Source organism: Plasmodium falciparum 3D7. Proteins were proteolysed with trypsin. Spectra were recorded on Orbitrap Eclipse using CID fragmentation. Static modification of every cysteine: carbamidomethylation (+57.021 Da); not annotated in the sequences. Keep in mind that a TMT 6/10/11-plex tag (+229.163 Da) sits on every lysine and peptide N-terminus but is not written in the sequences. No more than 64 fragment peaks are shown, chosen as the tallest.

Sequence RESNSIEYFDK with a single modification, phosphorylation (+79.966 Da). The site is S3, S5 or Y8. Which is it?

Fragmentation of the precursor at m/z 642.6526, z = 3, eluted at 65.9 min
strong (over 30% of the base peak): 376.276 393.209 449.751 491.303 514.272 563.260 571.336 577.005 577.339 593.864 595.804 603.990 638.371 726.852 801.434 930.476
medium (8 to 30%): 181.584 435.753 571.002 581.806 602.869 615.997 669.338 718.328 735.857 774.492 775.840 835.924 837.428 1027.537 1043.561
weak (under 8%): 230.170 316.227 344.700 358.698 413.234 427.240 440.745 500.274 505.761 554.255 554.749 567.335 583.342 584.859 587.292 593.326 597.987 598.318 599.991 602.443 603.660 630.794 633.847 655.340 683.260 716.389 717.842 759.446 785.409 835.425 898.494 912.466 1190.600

The site is S5, and the peptide is written RESNS[+79.9663]IEYFDK. Modification at S5 explains b4²⁺ at 358.698 and b4 at 716.389; modification at S3 does not. Compatible with b7²⁺ at 563.260, y4 at 801.434 and y5 at 930.476: S5. Not compatible: Y8.

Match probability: 99%
Interpreted peaks: 376.276 = y1; 491.303 = y2; 638.371 = y3; 801.434 = y4; 930.476 = y5; 1043.561 = y6; 716.389 = b4; 358.698 = b4²⁺; 563.260 = b7²⁺; 718.328 = b9²⁺; 775.840 = b10²⁺; 912.466 = y5-H2O; 785.409 = b5-H3PO4; 393.209 = b5-H3PO4²⁺; 898.494 = b6-H3PO4; 449.751 = b6-H3PO4²⁺; 1027.537 = b7-H3PO4; 514.272 = b7-H3PO4²⁺; 554.255 = b7-H2O²⁺; 554.749 = b7-NH3²⁺; 1190.600 = b8-H3PO4; 595.804 = b8-H3PO4²⁺; 669.338 = b9-H3PO4²⁺; 726.852 = b10-H3PO4²⁺; 230.170 = whole tag